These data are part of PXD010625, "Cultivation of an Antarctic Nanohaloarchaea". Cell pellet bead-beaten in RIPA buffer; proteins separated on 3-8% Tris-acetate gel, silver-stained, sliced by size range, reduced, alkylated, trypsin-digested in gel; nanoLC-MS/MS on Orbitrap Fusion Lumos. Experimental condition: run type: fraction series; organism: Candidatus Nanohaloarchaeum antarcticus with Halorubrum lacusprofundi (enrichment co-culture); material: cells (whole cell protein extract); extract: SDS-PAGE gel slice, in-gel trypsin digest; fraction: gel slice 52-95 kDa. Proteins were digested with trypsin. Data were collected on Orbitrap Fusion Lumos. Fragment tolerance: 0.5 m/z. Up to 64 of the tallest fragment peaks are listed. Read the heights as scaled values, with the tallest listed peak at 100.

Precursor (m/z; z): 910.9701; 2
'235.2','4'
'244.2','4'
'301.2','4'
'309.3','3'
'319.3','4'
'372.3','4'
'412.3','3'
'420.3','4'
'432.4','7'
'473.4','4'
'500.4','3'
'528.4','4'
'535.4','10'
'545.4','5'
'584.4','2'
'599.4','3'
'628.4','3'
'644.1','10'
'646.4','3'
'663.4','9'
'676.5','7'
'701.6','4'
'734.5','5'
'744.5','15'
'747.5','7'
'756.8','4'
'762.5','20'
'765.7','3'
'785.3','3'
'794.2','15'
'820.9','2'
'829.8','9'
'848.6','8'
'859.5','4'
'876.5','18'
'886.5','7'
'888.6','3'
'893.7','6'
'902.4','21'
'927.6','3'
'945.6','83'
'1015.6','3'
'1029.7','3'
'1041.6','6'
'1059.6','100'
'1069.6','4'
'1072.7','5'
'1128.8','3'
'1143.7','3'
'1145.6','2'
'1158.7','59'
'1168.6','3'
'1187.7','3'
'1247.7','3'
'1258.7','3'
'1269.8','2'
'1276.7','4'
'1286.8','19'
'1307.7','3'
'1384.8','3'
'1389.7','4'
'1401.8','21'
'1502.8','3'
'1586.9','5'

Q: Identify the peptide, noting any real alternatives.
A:
1) YAGQDKVNPTAMILSGR (very strong)

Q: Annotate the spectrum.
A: {"y3": 319.3, "y4": 432.4, "y5": 545.4, "y6": 676.5, "y7": 747.5, "y8": 848.6, "y9": 945.6, "y9++": 473.4, "y10": 1059.6, "y11": 1158.7, "y12": 1286.8, "y12++": 644.1, "y13": 1401.8, "y13++": 701.6, "y14++": 765.7, "y15": 1586.9, "y15++": 794.2, "y16++": 829.8, "b2": 235.2, "b4": 420.3, "b5": 535.4, "b6": 663.4, "b7": 762.5, "b8": 876.5, "b11": 1145.6, "b12": 1276.7, "b13": 1389.7, "b14": 1502.8, "y3-H2O": 301.2, "y5-NH3": 528.4, "y9-H2O": 927.6, "y10-H2O": 1041.6, "y12-NH3": 1269.8, "y13-NH3": 1384.8, "b6-NH3": 646.4, "b7-H2O": 744.5, "b8-NH3": 859.5, "b11-NH3": 1128.8, "b12-H2O": 1258.7, "a7": 734.5, "p-H2O++": 902.4}

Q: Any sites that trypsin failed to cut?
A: 1: after K6.

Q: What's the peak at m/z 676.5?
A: m/z: 676.5 | Ion: y6 | Description: the last 6 residues (MILSGR), charge 1+

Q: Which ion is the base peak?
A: What appears at m/z 1059.6 is y10, namely the last 10 residues (NPTAMILSGR), charge 1+.

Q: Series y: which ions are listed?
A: y3, y4, y5, y6, y7, y8, y9, y10, y11, y12, y13, y14, y15 and y16.